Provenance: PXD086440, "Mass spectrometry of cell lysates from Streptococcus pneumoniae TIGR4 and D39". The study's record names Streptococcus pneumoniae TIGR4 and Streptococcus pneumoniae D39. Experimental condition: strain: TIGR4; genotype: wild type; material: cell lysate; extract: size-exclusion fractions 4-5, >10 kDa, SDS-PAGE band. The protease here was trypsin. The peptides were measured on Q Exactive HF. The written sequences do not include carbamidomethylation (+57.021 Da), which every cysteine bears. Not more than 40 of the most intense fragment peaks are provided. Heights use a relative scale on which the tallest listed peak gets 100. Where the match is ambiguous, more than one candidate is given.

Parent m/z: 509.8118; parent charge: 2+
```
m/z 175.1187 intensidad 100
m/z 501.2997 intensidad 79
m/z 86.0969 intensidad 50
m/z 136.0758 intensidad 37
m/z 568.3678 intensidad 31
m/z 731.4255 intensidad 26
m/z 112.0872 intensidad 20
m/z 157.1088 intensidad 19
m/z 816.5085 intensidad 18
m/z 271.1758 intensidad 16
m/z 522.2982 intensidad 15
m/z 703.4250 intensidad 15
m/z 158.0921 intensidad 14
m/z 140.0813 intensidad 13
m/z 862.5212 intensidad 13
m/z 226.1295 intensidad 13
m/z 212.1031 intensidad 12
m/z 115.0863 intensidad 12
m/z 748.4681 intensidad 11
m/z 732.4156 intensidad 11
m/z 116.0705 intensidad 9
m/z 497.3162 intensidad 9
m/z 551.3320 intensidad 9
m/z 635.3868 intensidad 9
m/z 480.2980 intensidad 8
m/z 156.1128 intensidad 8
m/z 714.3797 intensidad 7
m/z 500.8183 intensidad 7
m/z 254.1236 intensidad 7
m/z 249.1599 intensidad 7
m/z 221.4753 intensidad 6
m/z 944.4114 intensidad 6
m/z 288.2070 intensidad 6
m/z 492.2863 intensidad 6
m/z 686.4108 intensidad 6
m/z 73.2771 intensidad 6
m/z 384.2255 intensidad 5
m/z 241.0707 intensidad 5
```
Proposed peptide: RNLLAYLR
Probability correct: 99%
PTMs: none
Mass error: +0.7 ppm
Explained intensity: 78%
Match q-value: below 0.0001
Species: Streptococcus pneumoniae
Measured neutral mass: 1017.609 Da
Stretches of unproven order: none
Matched peaks:
```
m/z 175.1187 intensidad 100 <y1>
m/z 501.2997 intensidad 79 <precursor-NH3^2>
m/z 86.0969 intensidad 50 <imm. L/I>
m/z 136.0758 intensidad 37 <imm. Y>
m/z 568.3678 intensidad 31 <b5>
m/z 731.4255 intensidad 26 <b6>
m/z 112.0872 intensidad 20 <imm. R-NH3>
m/z 157.1088 intensidad 19 <y1-H2O>
m/z 816.5085 intensidad 18 <none>
m/z 271.1758 intensidad 16 <y2-NH3>
m/z 522.2982 intensidad 15 <y4>
m/z 703.4250 intensidad 15 <a6>
m/z 158.0921 intensidad 14 <y1-NH3>
m/z 140.0813 intensidad 13 <none>
m/z 862.5212 intensidad 13 <y7>
m/z 226.1295 intensidad 13 <none>
m/z 212.1031 intensidad 12 <none>
m/z 115.0863 intensidad 12 <none>
m/z 748.4681 intensidad 11 <y6>
m/z 732.4156 intensidad 11 <none>
m/z 116.0705 intensidad 9 <none>
m/z 497.3162 intensidad 9 <b4>
m/z 551.3320 intensidad 9 <b5-NH3>
m/z 635.3868 intensidad 9 <y5>
m/z 480.2980 intensidad 8 <b4-NH3>
m/z 156.1128 intensidad 8 <none>
m/z 714.3797 intensidad 7 <b6-NH3>
m/z 500.8183 intensidad 7 <none>
m/z 254.1236 intensidad 7 <b2-NH3>
m/z 249.1599 intensidad 7 <b4^2>
m/z 221.4753 intensidad 6 <none>
m/z 944.4114 intensidad 6 <none>
m/z 288.2070 intensidad 6 <y2>
m/z 492.2863 intensidad 6 <none>
m/z 686.4108 intensidad 6 <none>
m/z 73.2771 intensidad 6 <none>
m/z 384.2255 intensidad 5 <none>
m/z 241.0707 intensidad 5 <none>
```